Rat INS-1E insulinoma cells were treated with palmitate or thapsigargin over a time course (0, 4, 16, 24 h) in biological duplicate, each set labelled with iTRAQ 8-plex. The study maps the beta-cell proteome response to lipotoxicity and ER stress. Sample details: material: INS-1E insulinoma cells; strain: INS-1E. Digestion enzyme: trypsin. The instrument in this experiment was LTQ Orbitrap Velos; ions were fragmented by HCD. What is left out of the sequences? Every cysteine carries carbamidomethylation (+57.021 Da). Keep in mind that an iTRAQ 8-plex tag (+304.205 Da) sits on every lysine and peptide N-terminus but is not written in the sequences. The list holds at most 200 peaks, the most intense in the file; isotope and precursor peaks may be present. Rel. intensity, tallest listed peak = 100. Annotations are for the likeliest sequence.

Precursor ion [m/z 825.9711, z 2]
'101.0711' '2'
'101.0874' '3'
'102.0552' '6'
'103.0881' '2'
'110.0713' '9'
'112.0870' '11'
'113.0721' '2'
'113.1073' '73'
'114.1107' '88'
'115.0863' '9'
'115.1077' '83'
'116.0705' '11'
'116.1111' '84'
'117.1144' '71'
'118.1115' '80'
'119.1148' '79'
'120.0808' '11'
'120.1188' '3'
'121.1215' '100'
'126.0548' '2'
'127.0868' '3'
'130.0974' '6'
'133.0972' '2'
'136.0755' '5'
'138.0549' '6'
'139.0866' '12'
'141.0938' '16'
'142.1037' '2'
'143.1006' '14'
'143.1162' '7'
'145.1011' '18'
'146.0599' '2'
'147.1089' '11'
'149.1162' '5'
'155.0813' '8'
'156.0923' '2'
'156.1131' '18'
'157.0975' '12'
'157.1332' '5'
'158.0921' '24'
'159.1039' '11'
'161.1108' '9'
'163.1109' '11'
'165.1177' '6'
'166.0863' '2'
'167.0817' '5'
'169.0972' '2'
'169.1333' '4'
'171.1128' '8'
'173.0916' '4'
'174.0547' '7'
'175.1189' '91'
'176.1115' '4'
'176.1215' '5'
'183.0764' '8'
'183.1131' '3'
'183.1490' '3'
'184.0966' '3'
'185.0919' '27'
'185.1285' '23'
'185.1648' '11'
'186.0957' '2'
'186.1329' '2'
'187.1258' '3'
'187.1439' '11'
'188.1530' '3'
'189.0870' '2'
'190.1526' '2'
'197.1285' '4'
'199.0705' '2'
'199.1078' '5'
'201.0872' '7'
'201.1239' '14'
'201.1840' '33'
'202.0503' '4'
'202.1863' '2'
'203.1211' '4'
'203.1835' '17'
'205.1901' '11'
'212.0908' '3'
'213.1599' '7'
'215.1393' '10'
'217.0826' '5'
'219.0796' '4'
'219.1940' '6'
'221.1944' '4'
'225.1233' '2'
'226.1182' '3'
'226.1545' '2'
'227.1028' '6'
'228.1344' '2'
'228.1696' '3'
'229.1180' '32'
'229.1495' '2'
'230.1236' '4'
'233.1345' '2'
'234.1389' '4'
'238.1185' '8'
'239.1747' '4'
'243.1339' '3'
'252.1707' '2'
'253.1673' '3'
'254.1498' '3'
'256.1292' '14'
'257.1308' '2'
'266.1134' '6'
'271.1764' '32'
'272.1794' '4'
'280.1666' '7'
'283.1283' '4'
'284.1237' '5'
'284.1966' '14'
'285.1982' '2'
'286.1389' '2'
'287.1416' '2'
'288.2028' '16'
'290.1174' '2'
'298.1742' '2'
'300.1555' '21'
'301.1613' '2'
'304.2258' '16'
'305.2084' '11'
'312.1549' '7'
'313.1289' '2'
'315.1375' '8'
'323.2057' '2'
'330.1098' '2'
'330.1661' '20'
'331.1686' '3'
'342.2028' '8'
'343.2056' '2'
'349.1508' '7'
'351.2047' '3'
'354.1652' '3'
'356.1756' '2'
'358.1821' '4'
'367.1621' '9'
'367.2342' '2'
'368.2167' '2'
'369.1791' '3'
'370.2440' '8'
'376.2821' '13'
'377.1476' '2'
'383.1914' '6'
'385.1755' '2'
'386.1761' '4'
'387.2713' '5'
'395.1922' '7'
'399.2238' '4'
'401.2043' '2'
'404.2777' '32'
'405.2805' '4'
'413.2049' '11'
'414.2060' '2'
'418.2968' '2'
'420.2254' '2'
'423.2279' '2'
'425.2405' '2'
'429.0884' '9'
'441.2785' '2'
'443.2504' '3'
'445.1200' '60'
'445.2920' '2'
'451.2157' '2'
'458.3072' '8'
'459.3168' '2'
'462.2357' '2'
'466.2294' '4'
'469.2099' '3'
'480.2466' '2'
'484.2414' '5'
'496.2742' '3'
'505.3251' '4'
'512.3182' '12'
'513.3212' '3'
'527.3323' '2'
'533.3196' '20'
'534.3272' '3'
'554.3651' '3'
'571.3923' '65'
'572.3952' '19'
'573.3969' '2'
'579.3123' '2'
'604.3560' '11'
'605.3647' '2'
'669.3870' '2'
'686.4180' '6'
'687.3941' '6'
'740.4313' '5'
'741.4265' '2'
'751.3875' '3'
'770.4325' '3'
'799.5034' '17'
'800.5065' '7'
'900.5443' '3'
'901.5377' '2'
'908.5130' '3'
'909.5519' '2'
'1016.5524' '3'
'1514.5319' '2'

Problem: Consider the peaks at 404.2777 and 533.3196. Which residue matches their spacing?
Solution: The separation is 129.0419, consistent with glutamate (E) at residue mass 129.0426.

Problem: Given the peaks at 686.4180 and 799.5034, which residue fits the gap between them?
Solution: A gap of 113.0854 fits leucine or isoleucine (L/I), residue mass 113.0841.

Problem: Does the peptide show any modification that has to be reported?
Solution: Yes. The peptide carries the following: oxidation on M4.

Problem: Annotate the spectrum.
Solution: 102.0552 (immonium E); 112.0870 (immonium R-NH3); 113.1073 (reporter ion); 114.1107 (reporter ion); 115.1077 (reporter ion); 116.1111 (reporter ion); 117.1144 (reporter ion); 118.1115 (reporter ion); 119.1148 (reporter ion); 120.1188 (reporter ion); 121.1215 (reporter ion); 158.0921 (y1-NH3); 175.1189 (y1); 176.1215 (y1 iso1); 271.1764 (y2-NH3); 272.1794 (y2-NH3 iso1); 284.1966 (int(LAV)); 285.1982 (int(LAV) iso1); 288.2028 (y2); 300.1555 (int(DLA)); 301.1613 (int(DLA) iso1); 305.2084 (tag ion); 312.1549 (int(TLD-H2O)); 330.1661 (int(TLD)); 331.1686 (int(TLD) iso1); 342.2028 (int(LDL)); 343.2056 (int(LDL) iso1); 370.2440 (y3-NH3); 376.2821 (a1); 387.2713 (y3); 399.2238 (int(DLAV)); 404.2777 (b1); 405.2805 (b1 iso1); 441.2785 (y4-NH3); 443.2504 (int(TLDL)); 458.3072 (y4); 459.3168 (y4 iso1); 505.3251 (a2); 533.3196 (b2); 534.3272 (b2 iso1); 554.3651 (y5-NH3); 571.3923 (y5); 572.3952 (y5 iso1); 573.3969 (y5 iso2); 604.3560 (b3); 605.3647 (b3 iso1); 669.3870 (y6-NH3); 686.4180 (y6); 687.3941 (b4-CH4SO); 751.3875 (b4); 799.5034 (y7); 800.5065 (y7 iso1); 900.5443 (y8); 901.5377 (b6-CH4SO); 1016.5524 (b7-CH4SO)

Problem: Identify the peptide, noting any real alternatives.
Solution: VEAM(ox)TLDLAVLR [0.99]

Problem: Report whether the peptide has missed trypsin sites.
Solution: It has none.

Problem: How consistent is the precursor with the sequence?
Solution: -3.2 ppm, based on a calculated m/z of 825.9737.

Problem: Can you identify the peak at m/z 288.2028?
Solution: m/z 288.2028 = y2; the last 2 residues (LR), charge 1+.